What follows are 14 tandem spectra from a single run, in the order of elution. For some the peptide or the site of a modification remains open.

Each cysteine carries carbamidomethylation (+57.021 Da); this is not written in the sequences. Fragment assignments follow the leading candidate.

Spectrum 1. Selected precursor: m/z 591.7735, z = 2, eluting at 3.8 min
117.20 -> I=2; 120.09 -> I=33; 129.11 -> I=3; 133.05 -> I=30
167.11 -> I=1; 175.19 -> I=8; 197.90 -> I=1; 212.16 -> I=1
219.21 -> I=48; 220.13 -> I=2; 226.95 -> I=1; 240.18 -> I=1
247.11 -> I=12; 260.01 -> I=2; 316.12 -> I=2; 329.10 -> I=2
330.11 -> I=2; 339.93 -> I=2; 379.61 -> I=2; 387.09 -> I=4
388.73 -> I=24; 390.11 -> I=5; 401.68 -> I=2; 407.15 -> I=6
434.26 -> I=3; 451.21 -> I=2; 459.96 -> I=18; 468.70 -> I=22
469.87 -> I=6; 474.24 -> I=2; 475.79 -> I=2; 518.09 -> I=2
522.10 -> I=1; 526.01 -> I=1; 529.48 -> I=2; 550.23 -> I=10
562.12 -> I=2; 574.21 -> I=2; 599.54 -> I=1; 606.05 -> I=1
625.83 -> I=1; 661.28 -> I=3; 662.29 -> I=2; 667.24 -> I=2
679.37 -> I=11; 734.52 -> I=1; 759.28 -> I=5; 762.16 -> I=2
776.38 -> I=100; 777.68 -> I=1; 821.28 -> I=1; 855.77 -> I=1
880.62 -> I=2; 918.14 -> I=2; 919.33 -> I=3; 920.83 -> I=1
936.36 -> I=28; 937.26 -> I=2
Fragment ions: y1 at 175.19, y4 at 550.23, y5 at 679.37, y6 at 776.38, y6^2+ at 388.73, y7 at 936.36, y7^2+ at 468.70, b2 at 247.11, b3 at 407.15, y5-18 at 661.28, y6-17 at 759.28, y7-17 at 919.33, y7-18^2+ at 459.96, a2 at 219.21, y7 M+1 at 937.26
Putative peptide: FVCPECSKR
Confidence: confident
Calculated mass: 1181.5321 Da
Share of listed intensity explained: 68%
Bond coverage: 5 of 8
Observed mass: 1181.532 Da

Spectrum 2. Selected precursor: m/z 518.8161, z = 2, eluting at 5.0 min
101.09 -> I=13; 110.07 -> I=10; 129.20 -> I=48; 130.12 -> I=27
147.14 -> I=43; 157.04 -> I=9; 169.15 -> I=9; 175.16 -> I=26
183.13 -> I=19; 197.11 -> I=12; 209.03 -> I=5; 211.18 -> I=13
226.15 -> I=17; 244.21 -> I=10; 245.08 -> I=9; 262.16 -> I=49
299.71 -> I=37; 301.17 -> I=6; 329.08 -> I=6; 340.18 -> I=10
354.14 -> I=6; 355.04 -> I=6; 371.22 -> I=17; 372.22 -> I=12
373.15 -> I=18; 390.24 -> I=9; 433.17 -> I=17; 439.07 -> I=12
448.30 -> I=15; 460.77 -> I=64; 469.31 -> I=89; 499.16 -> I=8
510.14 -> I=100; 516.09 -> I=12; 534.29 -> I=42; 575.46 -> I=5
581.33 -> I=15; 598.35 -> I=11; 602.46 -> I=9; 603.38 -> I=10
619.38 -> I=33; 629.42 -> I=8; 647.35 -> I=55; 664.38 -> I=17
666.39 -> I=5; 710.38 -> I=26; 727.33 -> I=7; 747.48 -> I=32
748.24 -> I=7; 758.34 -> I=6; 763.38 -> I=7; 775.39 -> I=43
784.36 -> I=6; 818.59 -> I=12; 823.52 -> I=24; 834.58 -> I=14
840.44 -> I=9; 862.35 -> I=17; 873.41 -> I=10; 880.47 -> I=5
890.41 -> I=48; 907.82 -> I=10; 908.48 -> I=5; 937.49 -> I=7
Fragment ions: y1 at 175.16, y3 at 371.22, y5 at 598.35, y5^2+ at 299.71, y6 at 727.33, y7 at 840.44, y8 at 937.49, y8^2+ at 469.31, b2 at 197.11, b4 at 439.07, b6 at 666.39, b7 at 763.38, b8 at 862.35, y1-18 at 157.04, y3-17 at 354.14, y5-17 at 581.33, y6-17 at 710.38, a2 at 169.15
Putative peptide: VPLEARPVR
Confidence: confident
Calculated mass: 1035.6189 Da
Share of listed intensity explained: 25%
Bond coverage: 7 of 8
Observed mass: 1035.618 Da

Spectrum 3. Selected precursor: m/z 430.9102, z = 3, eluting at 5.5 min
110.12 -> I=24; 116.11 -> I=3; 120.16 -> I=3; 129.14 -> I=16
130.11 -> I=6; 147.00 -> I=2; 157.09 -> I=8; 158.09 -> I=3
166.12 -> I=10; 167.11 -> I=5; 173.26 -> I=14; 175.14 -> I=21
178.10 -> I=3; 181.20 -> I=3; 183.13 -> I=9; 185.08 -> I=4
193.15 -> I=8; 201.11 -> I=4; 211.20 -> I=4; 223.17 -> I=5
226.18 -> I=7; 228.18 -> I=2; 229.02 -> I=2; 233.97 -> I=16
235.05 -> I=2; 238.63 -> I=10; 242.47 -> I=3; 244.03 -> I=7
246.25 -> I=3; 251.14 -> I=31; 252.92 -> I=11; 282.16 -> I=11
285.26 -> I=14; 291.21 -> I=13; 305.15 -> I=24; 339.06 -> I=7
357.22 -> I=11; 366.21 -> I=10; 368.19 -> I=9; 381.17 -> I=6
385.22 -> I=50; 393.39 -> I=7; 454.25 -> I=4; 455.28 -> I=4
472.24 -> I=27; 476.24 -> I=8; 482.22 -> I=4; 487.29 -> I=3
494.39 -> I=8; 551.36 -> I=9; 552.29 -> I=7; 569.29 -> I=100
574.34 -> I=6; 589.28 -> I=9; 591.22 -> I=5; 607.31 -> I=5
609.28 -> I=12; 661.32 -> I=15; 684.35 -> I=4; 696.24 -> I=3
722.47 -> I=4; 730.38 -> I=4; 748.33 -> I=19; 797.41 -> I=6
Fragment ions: y1 at 175.14, y3 at 385.22, y3^2+ at 193.15, y4 at 472.24, y5 at 569.29, y5^2+ at 285.26, y6 at 684.35, y7 at 797.41, y10^2+ at 589.28, b2 at 251.14, b3 at 366.21, b4 at 494.39, b5 at 607.31, b6 at 722.47, y1-18 at 157.09, y3-17 at 368.19, y5-18 at 551.36, b4-18 at 476.24, a2 at 223.17, imm H at 110.12
Putative peptide: LHDKLDPSPLR
Confidence: confident
Calculated mass: 1289.7092 Da
Share of listed intensity explained: 53%
Bond coverage: 9 of 10
Observed mass: 1289.709 Da

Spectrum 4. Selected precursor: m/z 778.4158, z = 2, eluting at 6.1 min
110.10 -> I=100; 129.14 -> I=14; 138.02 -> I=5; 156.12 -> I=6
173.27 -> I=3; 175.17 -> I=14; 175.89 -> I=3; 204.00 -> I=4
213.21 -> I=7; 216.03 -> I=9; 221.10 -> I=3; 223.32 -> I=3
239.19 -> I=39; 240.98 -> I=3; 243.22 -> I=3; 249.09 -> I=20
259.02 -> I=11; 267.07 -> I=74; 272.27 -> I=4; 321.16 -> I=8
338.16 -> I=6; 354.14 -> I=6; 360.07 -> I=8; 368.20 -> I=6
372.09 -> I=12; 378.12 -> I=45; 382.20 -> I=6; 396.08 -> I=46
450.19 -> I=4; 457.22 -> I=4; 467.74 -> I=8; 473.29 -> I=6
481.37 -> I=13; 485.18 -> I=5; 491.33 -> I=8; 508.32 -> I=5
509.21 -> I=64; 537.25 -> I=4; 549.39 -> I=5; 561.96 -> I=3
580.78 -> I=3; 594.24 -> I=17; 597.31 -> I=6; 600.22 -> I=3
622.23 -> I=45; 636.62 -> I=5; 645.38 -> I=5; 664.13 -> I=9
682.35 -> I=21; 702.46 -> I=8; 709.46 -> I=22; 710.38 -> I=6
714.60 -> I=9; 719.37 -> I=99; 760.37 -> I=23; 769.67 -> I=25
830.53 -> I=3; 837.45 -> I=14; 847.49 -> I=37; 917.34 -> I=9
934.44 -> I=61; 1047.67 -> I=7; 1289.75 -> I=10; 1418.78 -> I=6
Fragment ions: y1 at 175.17, y2 at 338.16, y4 at 508.32, y6 at 719.37, y6^2+ at 360.07, y7 at 847.49, y8 at 934.44, y9 at 1047.67, y10^2+ at 580.78, y11 at 1289.75, y11^2+ at 645.38, y12 at 1418.78, b2 at 267.07, b3 at 396.08, b4 at 509.21, b6 at 709.46, b7 at 837.45, y2-17 at 321.16, y7-17 at 830.53, b2-18 at 249.09, b3-18 at 378.12, b12-18^2+ at 682.35, a2 at 239.19, a3 at 368.20, a5 at 594.24, y8^2+ or b8^2+ at 467.74, y5 or b5 at 622.23, b8-17 or y8-17 at 917.34, p-18^2+ at 769.67, b6 M+1 at 710.38
Putative peptide: HEELLSKPNGIYR
Confidence: confident
Calculated mass: 1554.8154 Da
Share of listed intensity explained: 70%
Bond coverage: 10 of 12
Observed mass: 1554.817 Da

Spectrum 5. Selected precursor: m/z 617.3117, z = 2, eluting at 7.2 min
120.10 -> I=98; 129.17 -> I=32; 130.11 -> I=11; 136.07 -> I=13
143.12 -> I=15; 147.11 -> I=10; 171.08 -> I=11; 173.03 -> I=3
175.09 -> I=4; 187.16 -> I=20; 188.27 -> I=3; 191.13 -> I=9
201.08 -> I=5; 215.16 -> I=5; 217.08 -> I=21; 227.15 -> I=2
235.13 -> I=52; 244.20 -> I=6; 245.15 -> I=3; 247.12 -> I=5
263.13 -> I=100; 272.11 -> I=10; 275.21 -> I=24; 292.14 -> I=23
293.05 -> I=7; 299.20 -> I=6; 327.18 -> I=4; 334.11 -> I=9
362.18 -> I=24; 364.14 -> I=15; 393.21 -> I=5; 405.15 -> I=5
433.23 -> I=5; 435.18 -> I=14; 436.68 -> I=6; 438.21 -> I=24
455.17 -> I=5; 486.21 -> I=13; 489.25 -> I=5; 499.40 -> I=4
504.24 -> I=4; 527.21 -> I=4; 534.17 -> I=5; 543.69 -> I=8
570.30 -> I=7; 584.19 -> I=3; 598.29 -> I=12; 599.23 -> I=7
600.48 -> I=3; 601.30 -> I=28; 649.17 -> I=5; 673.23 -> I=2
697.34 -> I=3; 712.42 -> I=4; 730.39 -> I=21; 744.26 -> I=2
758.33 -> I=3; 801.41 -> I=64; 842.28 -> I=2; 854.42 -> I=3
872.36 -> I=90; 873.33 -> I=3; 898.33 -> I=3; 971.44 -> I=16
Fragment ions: y1 at 147.11, y2 at 275.21, y3 at 438.21, y4 at 601.30, y5 at 730.39, y6 at 801.41, y7 at 872.36, y8 at 971.44, y9^2+ at 543.69, b2 at 263.13, b3 at 362.18, b4 at 433.23, b5 at 504.24, y1-18 at 129.17, y5-18 at 712.42, y7-18 at 854.42, b5-18 at 486.21, a2 at 235.13, a3 at 334.11, a4 at 405.15, imm Y at 136.07, y7 M+1 at 873.33
Putative peptide: FDVAAEYYKK
Confidence: confident
Calculated mass: 1232.6077 Da
Share of listed intensity explained: 59%
Bond coverage: 9 of 9
Observed mass: 1232.609 Da

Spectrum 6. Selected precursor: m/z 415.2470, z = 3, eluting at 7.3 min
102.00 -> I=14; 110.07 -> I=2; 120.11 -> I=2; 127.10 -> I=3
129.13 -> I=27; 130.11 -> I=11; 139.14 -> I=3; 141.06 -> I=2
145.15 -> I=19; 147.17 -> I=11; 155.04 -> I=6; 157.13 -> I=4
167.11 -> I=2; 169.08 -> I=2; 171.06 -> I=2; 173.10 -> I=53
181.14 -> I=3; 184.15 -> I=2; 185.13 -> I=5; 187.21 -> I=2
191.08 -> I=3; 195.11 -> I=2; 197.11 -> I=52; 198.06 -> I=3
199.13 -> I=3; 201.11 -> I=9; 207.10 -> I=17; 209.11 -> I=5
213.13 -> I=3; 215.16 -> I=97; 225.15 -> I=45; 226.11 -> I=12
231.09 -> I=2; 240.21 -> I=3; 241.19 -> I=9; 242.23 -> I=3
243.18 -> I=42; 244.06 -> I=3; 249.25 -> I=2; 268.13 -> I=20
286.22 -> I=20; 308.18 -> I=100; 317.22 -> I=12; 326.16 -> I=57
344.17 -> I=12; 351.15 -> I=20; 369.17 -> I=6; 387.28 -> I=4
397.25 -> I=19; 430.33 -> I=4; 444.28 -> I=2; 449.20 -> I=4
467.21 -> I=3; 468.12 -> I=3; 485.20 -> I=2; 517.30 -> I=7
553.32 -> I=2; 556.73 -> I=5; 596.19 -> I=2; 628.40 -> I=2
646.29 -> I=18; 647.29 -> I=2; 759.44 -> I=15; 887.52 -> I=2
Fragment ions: y1 at 147.17, y3 at 317.22, y4 at 430.33, y5 at 517.30, y6 at 646.29, y7 at 759.44, y8 at 887.52, y8^2+ at 444.28, b2 at 243.18, y1-18 at 129.13, y6-18 at 628.40, b2-18 at 225.15, b4-18 at 467.21, a2 at 215.16, y6 M+1 at 647.29
Putative peptide: IENKIESIGLK
Confidence: confident
Calculated mass: 1242.7184 Da
Share of listed intensity explained: 35%
Bond coverage: 8 of 10
Observed mass: 1242.719 Da

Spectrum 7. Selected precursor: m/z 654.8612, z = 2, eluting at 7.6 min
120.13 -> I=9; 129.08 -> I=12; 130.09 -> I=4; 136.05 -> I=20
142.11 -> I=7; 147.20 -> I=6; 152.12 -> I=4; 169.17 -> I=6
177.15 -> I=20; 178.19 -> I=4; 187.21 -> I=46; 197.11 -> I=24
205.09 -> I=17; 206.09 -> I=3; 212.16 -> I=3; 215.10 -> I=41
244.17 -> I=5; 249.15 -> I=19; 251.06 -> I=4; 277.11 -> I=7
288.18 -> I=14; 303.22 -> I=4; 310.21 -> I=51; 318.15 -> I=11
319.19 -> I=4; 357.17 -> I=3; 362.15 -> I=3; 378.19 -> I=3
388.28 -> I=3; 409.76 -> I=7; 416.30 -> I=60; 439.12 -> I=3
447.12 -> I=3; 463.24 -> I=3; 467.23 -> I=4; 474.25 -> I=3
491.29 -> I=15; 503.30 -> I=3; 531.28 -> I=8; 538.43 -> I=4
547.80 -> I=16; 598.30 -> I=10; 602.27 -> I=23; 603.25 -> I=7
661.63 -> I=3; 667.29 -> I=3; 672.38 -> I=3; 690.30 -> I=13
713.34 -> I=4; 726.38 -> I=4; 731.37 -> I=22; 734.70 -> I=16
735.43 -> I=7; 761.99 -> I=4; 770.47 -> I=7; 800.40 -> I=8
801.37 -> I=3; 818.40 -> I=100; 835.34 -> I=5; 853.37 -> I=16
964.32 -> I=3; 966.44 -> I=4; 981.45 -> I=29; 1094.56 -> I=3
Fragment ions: y1 at 147.20, y2 at 303.22, y3 at 416.30, y4 at 531.28, y5 at 602.27, y6 at 731.37, y7 at 818.40, y7^2+ at 409.76, y8 at 981.45, y9 at 1094.56, y9^2+ at 547.80, y10^2+ at 598.30, b2 at 215.10, b4 at 491.29, y1-18 at 129.08, y6-18 at 713.34, y7-18 at 800.40, b2-18 at 197.11, b3-18 at 310.21, b4-17 at 474.25, a2 at 187.21, a4 at 463.24, imm Y at 136.05, y5 M+1 at 603.25
Putative peptide: LTIYSEADLRK
Confidence: confident
Calculated mass: 1307.7085 Da
Share of listed intensity explained: 67%
Bond coverage: 10 of 10
Observed mass: 1307.708 Da

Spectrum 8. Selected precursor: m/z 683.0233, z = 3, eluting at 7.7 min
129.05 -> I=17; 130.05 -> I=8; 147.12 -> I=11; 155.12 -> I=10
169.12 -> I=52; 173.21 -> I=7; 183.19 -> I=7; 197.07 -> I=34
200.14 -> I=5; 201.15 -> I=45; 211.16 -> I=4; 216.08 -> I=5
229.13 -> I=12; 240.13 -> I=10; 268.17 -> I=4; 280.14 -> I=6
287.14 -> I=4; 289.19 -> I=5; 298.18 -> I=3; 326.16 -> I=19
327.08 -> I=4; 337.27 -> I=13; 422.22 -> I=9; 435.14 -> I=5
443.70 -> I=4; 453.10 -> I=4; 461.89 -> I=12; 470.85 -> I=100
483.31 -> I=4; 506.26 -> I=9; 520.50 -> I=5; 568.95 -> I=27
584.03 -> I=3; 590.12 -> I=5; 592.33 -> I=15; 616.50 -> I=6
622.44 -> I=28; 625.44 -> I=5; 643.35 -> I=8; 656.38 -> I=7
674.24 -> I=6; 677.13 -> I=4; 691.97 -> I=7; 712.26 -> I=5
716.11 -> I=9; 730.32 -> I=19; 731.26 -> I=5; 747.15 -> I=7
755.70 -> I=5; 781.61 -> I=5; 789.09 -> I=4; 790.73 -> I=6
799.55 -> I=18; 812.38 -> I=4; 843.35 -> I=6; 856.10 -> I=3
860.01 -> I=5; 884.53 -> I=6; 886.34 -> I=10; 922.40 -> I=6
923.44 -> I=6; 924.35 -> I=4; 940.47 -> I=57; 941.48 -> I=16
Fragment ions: y1 at 147.12, y3 at 289.19, y6 at 674.24, y8 at 886.34, y11^2+ at 592.33, y13^2+ at 691.97, y13^3+ at 461.89, y15^2+ at 799.55, y16^2+ at 856.10, y17^2+ at 884.53, y18^3+ at 622.44, b2 at 183.19, b3 at 280.14, b4 at 337.27, b4^2+ at 169.12, y1-18 at 129.05, y2-18 at 200.14, y2-17 at 201.15, a2 at 155.12, a5 at 422.22
Putative peptide: [Gln->pyro-Glu]-QAPGLSQAKPSLPDRNDAAK
Confidence: confident
Calculated mass: 2046.0494 Da
Share of listed intensity explained: 38%
Bond coverage: 10 of 19
Observed mass: 2046.048 Da

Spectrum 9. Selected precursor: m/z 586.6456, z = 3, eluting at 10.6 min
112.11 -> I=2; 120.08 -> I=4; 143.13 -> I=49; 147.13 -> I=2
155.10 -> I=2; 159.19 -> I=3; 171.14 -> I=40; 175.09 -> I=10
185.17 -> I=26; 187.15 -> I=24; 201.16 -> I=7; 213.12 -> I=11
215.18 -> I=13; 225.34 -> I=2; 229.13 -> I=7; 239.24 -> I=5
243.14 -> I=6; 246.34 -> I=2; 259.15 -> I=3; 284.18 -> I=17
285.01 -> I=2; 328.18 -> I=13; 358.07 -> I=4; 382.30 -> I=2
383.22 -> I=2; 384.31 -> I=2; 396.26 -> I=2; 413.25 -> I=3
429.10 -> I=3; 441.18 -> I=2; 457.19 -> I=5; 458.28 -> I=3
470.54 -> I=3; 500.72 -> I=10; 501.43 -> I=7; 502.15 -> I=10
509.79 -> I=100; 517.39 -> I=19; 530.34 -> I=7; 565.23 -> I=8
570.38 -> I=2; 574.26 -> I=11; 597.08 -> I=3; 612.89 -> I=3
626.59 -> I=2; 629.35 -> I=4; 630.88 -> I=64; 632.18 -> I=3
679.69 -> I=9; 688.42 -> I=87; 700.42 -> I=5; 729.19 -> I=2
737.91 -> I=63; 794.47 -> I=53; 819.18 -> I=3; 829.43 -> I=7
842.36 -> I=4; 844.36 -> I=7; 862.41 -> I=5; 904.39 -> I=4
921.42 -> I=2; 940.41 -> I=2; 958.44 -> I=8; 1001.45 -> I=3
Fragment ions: y1 at 147.13, y10^2+ at 574.26, y12^2+ at 688.42, y13^2+ at 737.91, y14^2+ at 794.47, b2 at 171.14, b3 at 284.18, b4 at 383.22, a2 at 143.13, y12-18^2+ or y12-17^2+ at 679.69
Putative peptide: LGLVLDQAEAEGVCRK
Confidence: confident
Calculated mass: 1756.9142 Da
Share of listed intensity explained: 42%
Bond coverage: 5 of 15
Observed mass: 1756.915 Da

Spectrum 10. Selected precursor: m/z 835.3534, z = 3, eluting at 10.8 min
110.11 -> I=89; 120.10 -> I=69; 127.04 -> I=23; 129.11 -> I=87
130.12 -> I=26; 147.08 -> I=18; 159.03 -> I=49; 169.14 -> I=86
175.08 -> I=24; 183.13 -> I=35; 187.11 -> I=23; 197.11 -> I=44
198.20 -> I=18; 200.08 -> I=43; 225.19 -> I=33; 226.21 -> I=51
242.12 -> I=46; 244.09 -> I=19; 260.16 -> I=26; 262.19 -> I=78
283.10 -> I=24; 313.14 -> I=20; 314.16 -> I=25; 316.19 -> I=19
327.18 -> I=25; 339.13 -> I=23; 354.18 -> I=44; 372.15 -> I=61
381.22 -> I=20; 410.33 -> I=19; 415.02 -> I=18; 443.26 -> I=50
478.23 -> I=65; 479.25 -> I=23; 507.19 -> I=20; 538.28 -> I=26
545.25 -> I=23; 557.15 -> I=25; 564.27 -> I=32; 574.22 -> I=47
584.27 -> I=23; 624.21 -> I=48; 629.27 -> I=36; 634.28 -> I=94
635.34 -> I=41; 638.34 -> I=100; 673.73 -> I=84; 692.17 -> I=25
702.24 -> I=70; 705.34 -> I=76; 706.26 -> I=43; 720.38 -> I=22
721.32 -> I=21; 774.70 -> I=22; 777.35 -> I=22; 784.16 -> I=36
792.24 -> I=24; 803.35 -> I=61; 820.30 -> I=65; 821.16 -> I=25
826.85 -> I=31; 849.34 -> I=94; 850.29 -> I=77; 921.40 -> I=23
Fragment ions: y1 at 175.08, y2 at 262.19, y4 at 478.23, y6 at 634.28, y7 at 705.34, y9 at 849.34, b3 at 372.15, b4 at 443.26, b5 at 574.22, b7 at 820.30, y2-18 at 244.09, b3-18 at 354.18, y8 or a7 at 792.24, imm H at 110.11, imm F at 120.10, y4 M+1 at 479.25, y6 M+1 at 635.34, y7 M+1 at 706.26, b7 M+1 at 821.16
Putative peptide: FSHAMMDFNLSGDSDGSAGVSESR
Confidence: probable
Calculated mass: 2503.0380 Da
Share of listed intensity explained: 39%
Bond coverage: 10 of 23
Observed mass: 2503.038 Da

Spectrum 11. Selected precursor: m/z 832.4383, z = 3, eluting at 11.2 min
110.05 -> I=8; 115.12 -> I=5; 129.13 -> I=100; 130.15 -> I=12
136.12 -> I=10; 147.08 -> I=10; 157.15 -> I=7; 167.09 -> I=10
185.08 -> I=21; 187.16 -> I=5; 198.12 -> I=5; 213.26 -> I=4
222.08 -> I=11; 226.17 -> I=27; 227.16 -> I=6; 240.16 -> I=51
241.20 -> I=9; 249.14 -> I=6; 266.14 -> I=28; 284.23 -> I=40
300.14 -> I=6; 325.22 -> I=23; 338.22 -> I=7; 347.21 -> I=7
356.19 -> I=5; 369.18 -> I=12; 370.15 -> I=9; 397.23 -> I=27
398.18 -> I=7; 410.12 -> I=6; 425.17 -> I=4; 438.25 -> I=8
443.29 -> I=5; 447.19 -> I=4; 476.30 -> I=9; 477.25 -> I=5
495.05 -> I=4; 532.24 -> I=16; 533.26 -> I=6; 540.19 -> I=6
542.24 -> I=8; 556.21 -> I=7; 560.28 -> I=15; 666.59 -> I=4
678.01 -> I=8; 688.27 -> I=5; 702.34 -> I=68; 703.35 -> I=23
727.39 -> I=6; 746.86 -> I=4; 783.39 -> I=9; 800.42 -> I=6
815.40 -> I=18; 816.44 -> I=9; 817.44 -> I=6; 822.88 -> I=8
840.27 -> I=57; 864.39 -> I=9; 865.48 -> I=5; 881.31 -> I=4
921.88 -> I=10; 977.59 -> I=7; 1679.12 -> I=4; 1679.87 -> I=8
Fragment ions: y1 at 147.08, y3 at 347.21, y4 at 476.30, y6 at 702.34, y7 at 815.40, y12^2+ at 678.01, y13^2+ at 727.39, y15^2+ at 840.27, y15^3+ at 560.28, y16^2+ at 921.88, y20^3+ at 746.86, b4^2+ at 222.08, y1-18 at 129.13, b2-18 at 240.16, b3-17 at 338.22, b4-17 at 425.17, b7-17 at 800.42, imm H at 110.05, imm Y at 136.12, y6 M+1 at 703.35, y7 M+1 at 816.44
Putative peptide: EKPSVLYPQVLSDSHLPEESLK
Confidence: confident
Calculated mass: 2494.2955 Da
Share of listed intensity explained: 51%
Bond coverage: 11 of 21
Observed mass: 2494.293 Da

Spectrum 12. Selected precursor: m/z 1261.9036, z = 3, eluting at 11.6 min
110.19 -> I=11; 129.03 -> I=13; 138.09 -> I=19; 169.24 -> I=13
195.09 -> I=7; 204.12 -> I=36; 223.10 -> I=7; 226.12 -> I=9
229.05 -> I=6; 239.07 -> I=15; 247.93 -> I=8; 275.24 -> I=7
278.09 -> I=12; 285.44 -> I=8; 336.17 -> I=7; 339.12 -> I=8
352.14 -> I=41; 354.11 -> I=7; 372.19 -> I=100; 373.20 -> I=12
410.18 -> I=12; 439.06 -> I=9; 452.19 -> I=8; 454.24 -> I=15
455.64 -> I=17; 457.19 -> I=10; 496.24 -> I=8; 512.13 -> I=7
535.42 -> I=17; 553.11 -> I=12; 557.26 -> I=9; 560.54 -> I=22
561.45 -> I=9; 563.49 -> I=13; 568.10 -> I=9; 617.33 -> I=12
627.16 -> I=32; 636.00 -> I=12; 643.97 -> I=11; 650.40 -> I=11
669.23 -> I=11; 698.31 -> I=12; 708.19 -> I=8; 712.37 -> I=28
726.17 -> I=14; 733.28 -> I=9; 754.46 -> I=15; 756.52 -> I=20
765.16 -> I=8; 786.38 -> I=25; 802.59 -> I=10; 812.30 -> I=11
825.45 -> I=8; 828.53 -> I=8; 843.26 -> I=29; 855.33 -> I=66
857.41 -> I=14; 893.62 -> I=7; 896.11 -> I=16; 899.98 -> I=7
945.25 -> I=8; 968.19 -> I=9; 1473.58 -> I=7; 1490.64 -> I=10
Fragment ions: y2 at 204.12, y3 at 275.24, y3^2+ at 138.09, y4 at 372.19, y8 at 756.52, y15^2+ at 712.37, y17^2+ at 828.53, b2 at 239.07, b3 at 352.14, b4 at 512.13, b5 at 627.16, b6 at 726.17, b7 at 855.33, y1-18 at 129.03, y4-18 at 354.11, y9-18 at 825.45, b6-18 at 708.19, a6 at 698.31, y4 M+1 at 373.20
Putative peptide: THLCDVEIPGQGPM[Oxidation]CESNSTMPGPSLESPVSTPAGK
Confidence: possible
Other candidates: THLCDVEIPGQGPMCESNSTM[Oxidation]PGPSLESPVSTPAGK (possible)
The site of the modification is ambiguous.
Observed mass: 3782.689 Da

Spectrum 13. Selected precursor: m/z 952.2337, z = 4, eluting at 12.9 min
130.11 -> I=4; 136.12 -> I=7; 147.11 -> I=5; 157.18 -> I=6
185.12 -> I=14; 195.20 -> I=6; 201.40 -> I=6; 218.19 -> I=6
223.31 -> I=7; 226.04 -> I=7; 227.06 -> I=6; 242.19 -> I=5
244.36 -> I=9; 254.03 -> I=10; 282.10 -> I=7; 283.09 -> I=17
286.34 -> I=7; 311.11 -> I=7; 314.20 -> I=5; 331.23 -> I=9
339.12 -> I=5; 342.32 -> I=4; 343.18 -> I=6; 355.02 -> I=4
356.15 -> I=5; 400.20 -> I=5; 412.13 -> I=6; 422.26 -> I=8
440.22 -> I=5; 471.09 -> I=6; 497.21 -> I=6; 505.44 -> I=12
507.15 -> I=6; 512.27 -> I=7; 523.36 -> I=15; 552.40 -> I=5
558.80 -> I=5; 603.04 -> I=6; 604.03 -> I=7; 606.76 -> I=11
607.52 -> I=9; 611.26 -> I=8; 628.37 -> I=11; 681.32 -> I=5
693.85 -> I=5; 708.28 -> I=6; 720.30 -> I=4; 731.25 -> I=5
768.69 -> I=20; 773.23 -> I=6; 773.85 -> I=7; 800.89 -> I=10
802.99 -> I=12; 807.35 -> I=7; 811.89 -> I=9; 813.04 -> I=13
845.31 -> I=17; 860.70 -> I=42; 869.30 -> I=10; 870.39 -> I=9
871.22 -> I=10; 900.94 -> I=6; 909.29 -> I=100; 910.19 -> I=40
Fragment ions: y1 at 147.11, y2 at 218.19, y3 at 331.23, y14^2+ at 768.69, y15^2+ at 811.89, y16^2+ at 860.70, b2 at 244.36, b3 at 343.18, b4 at 400.20, b6 at 628.37, b9 at 869.30, y1-17 at 130.11, b6-17 at 611.26, y17^2+ or y26-18^3+ at 909.29, imm Y at 136.12
Putative peptide: DKVGLDLGAPPSGTTSYSQDPPSPSPEDERLPLALAK
Confidence: probable
Calculated mass: 3804.9058 Da
Share of listed intensity explained: 38%
Bond coverage: 11 of 36
Observed mass: 3804.906 Da

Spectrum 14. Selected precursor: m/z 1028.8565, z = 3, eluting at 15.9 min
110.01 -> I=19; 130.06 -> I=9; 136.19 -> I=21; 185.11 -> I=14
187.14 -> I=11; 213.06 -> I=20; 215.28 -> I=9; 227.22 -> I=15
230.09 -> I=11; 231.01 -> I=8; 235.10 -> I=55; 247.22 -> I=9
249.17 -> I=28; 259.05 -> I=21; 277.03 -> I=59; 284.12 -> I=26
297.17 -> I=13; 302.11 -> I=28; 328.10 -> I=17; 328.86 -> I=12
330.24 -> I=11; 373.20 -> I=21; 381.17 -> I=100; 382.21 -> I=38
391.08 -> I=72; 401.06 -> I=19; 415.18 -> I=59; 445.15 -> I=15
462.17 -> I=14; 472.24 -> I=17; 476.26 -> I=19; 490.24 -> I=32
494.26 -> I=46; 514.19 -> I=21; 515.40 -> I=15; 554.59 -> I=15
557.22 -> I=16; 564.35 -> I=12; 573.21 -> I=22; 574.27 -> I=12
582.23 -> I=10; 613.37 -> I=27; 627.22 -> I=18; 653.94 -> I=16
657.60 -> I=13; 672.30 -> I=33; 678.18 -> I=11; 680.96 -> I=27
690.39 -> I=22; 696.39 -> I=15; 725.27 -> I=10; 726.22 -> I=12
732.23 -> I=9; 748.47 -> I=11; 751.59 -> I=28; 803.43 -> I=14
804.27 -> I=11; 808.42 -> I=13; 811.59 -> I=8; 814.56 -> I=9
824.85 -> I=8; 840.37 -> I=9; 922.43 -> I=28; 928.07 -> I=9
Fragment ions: y2 at 284.12, y3 at 381.17, y4 at 494.26, y5^2+ at 297.17, y8 at 808.42, y9 at 922.43, b2 at 277.03, b3 at 391.08, b4 at 490.24, b7 at 803.43, y1-17 at 130.06, y4-18 at 476.26, b2-18 at 259.05, b5-18 at 573.21, b6-18 at 672.30, a4 or y9^2+ at 462.17, imm H at 110.01
Putative peptide: M[Oxidation]ENVTVLGEDVIVNDELYLNGASVLPHK
Confidence: probable
Calculated mass: 3083.5485 Da
Share of listed intensity explained: 40%
Bond coverage: 10 of 27
Observed mass: 3083.548 Da

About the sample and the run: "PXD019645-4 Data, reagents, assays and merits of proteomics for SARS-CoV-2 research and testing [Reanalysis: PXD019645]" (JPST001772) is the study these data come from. Spectral libraries for DIA and PRM assays of viral proteins were also generated. Digestion was done with trypsin. The peptides were measured on Orbitrap Fusion Lumos. Fragment masses are of low resolution, good to about 0.5 m/z.